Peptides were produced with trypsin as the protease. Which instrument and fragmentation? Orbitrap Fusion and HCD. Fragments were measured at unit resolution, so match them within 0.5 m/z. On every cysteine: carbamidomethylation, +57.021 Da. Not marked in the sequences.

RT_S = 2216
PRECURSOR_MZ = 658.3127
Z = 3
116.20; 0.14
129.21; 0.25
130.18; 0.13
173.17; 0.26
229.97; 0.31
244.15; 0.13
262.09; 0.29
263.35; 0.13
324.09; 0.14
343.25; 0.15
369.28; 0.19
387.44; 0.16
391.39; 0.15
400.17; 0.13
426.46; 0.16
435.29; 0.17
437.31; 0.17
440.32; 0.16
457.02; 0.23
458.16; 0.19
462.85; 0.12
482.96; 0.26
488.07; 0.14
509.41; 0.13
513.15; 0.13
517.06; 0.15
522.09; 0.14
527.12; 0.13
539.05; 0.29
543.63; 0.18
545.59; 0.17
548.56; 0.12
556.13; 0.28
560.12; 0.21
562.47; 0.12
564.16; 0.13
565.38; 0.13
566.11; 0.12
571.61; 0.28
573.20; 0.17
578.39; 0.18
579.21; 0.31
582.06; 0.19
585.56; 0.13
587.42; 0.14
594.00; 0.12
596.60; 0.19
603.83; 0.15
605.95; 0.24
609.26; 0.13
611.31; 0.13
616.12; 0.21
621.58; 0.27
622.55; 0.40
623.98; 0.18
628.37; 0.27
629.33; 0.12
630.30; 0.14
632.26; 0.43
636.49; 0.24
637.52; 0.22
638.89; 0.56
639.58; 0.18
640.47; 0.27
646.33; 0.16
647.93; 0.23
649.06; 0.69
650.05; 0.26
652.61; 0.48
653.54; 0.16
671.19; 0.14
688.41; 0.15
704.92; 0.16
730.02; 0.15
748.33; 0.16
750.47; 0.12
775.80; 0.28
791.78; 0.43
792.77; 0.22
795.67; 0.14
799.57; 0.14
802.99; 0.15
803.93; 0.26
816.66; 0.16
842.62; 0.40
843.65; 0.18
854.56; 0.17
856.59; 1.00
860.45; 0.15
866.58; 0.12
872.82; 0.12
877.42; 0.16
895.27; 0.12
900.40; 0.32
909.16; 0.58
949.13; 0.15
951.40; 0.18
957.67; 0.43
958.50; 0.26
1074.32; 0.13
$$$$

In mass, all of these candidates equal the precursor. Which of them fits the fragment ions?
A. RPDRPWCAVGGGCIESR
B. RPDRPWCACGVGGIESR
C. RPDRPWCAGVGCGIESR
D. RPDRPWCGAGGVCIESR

(D)
For the b and y ions, the match counts are 11 for A, 13 for B, 13 for C and 15 for D.

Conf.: confident
Interpreted peaks:
mz,ion
129.21,a1
262.09,y2
263.35,b4^2
369.28,b3
391.39,y3
513.15,b8^2
605.95,b11^2
622.55,b5
646.33,y5-18 or b12-18^2
652.61,parent-18^3
791.78,b14^2
802.99,y14^2
856.59,b15^2
877.42,y8
900.40,b16^2
909.16,y16^2